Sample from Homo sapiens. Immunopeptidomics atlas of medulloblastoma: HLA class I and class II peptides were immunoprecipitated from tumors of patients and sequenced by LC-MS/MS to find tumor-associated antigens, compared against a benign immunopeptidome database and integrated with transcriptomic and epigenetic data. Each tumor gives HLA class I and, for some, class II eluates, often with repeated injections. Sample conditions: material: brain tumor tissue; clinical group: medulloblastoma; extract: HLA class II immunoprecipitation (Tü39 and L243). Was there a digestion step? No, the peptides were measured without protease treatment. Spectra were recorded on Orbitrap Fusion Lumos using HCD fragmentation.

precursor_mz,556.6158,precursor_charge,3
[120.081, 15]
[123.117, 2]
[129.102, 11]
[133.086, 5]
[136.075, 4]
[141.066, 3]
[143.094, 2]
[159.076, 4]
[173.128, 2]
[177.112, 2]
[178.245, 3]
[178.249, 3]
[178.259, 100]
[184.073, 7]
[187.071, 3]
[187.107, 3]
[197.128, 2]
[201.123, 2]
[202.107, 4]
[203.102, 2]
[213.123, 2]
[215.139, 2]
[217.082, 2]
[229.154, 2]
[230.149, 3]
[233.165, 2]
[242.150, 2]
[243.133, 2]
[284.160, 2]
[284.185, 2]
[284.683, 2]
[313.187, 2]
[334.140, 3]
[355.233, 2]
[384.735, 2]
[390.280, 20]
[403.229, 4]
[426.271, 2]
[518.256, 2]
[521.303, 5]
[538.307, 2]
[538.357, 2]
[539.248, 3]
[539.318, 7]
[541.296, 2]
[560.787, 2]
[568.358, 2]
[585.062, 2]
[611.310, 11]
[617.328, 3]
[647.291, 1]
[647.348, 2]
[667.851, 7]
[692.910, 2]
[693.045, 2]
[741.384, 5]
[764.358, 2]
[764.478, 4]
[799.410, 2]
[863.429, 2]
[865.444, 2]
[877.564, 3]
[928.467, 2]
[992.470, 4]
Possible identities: {"ADFLTKEVM(ox)VDDRL": 0.99}
Theoretical neutral mass: 1666.8236 Da; Mass error: +1.2 ppm; Share of listed intensity explained: 22%; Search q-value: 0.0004; Residues whose order the peaks leave open: A1-D2, D12-L14
Peak labels:
403.229 y3
518.256 y4
617.328 y5
764.358 y6
863.429 y7
992.470 y8
560.787 y9 2+
611.310 y10 2+
667.851 y11 2+
741.384 y12 2+
187.071 b2
334.140 b3
928.467 y8-CH4SO
159.076 a2
120.081 Imm-F